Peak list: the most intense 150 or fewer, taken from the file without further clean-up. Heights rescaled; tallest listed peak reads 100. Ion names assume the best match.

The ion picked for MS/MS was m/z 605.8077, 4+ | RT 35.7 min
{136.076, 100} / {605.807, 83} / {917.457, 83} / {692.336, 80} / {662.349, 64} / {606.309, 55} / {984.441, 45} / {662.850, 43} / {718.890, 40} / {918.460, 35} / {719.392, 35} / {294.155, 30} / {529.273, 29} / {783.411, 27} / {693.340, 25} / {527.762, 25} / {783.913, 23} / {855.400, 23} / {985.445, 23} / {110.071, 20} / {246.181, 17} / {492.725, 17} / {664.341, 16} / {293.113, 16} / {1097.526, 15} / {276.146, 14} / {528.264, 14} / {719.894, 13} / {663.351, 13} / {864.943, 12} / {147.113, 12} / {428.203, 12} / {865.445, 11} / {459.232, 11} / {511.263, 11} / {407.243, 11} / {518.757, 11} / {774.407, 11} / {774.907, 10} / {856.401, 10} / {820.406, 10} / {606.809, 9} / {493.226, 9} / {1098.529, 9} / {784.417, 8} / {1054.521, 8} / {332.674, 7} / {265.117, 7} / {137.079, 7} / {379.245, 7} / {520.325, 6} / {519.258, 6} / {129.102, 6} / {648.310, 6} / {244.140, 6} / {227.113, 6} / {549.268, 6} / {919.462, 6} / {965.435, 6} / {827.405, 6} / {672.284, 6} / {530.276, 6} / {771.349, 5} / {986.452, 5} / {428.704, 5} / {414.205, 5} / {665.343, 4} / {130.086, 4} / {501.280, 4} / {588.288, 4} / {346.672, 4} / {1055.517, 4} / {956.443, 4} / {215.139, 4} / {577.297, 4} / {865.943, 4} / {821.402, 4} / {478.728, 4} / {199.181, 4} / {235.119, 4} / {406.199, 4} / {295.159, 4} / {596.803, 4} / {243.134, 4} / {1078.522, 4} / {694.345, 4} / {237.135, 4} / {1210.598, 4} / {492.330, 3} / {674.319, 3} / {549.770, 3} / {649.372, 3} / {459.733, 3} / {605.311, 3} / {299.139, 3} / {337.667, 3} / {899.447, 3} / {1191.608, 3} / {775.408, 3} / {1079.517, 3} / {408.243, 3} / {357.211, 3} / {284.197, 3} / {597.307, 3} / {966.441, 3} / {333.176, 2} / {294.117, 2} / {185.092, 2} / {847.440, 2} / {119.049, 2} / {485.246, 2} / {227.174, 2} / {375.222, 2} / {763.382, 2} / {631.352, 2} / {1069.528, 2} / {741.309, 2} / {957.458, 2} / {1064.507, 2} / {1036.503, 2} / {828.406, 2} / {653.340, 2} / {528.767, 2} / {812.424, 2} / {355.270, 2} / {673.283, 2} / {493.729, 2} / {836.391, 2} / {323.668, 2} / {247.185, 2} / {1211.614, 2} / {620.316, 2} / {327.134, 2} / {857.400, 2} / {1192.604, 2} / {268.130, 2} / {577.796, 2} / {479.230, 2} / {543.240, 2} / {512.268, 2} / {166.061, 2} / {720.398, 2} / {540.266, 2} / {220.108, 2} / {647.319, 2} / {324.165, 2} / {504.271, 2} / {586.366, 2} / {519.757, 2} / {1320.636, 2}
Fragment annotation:
y1 147.11
y2 246.18
y3 375.22
y4 504.27
y7 763.38
y8 820.41
y9 917.46
y9++ 459.23
y10 1054.52
y10++ 527.76
y11++ 577.30
y13++ 662.35
y14++ 718.89
y15++ 783.41
b2 244.14
b5 529.27
b6 692.34
b6++ 346.67
b7 855.40
b7++ 428.20
b8 984.44
b8++ 492.73
b9 1097.53
b9++ 549.27
b16++ 864.94
y1-H2O 129.10
y1-NH3 130.09
y3-H2O 357.21
y5-NH3 588.29
y5-H2O++ 294.16
y9-H2O 899.45
y10-H2O 1036.50
y10-H2O++ 518.76
y13-H2O++ 653.34
y15-H2O++ 774.41
b2-NH3 227.11
b3-NH3 324.17
b5-H2O 511.26
b6-H2O++ 337.67
b9-H2O++ 540.27
b10-H2O++ 596.80
a5 501.28
a6 664.34
a7 827.41
a8 956.44
a9 1069.53
p++++ 605.81
int PS 185.09
int LL-CO 199.18
int EL-CO 215.14
int LL 227.17
int HP 235.12
int VH 237.14
int EL 243.13
int TY 265.12
int LLG 284.20
int YE 293.11
int YY-CO 299.14
int YY 327.13
int YEL 406.20
int LGVH 407.24
int PGASTE 543.24
int PSTYYE 741.31
imm. H 110.07
imm. Y 136.08
imm. Y 13C 137.08
y2 13C 247.19
int YE 13C 294.12
int LGVH 13C 408.24
b7++ 13C 428.70
y9++ 13C 459.73
b8++ 13C 493.23
b8++ 13C2 493.73
b5-H2O 13C 512.27
y10-H2O++ 13C 519.26
y10-H2O++ 13C2 519.76
y10++ 13C 528.26
y10++ 13C2 528.77
b5 13C 530.28
b9++ 13C 549.77
y11++ 13C 577.80
b10-H2O++ 13C 597.31
y13++ 13C 662.85
y13++ 13C2 663.35
a6 13C 665.34
b6 13C 693.34
b6 13C2 694.35
y14++ 13C 719.39
y14++ 13C2 719.89
y14++ 13C3 720.40
y15-H2O++ 13C 774.91
y15-H2O++ 13C2 775.41
y15++ 13C 783.91
y15++ 13C2 784.42
y8 13C 821.40
a7 13C 828.41
b7 13C 856.40
b7 13C2 857.40
b16++ 13C 865.45
b16++ 13C2 865.94
y9 13C 918.46
y9 13C2 919.46
b8 13C 985.45
b8 13C2 986.45
y10 13C 1055.52
b9 13C 1098.53
Match: SRPSTYYELLGVHPGASTEEVK
ID confidence: 0.99
Mods: none; Mass error: -0.1 ppm; Residues whose order the peaks leave open: S1-R2, P3-T5, L10-G11, S17-T18

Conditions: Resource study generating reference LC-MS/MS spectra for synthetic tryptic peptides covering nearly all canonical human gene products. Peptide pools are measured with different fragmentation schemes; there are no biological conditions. Acquired with HCD fragmentation. The peptides are synthetic standards.